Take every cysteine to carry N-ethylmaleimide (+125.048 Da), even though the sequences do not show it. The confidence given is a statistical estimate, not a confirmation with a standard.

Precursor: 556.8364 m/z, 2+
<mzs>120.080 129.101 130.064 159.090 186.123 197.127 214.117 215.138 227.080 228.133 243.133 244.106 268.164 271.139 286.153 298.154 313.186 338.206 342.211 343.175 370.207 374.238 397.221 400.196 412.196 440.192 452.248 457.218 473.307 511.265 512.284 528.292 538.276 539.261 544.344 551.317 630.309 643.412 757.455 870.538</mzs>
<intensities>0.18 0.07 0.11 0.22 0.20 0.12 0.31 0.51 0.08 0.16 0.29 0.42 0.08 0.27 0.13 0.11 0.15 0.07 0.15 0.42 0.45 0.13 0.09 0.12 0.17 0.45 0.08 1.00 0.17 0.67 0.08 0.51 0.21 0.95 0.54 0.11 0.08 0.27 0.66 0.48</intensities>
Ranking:
  EIINVAVNLK (99%)
Formula: C50H89N13O15; Theoretical neutral mass: 1111.6601 Da; Precursor error: -1.7 ppm; Explained intensity: 30%; Bond coverage: 6 of 9; Neutral mass: 1111.658 Da; Residues whose order the peaks leave open: E1-I2, N8-K10
Ion assignments: y3+ (374.24), y4+ (473.31), y5+ (544.34), y6+ (643.41), y7+ (757.46), y8+ (870.54), b2+ (243.13), y1-H2O+ (129.10), b3-H2O+ (338.21), b4-H2O+ (452.25), b5-H2O+ (551.32), a2+ (215.14)

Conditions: Organisms in this study: Yarrowia lipolytica and Rhodotorula toruloides. Conditions of this sample: strain: IFO0880; material: cells; method: label-free data-dependent acquisition, Orbitrap Fusion Lumos. Digestion: trypsin. For these spectra the fragmentation method was HCD.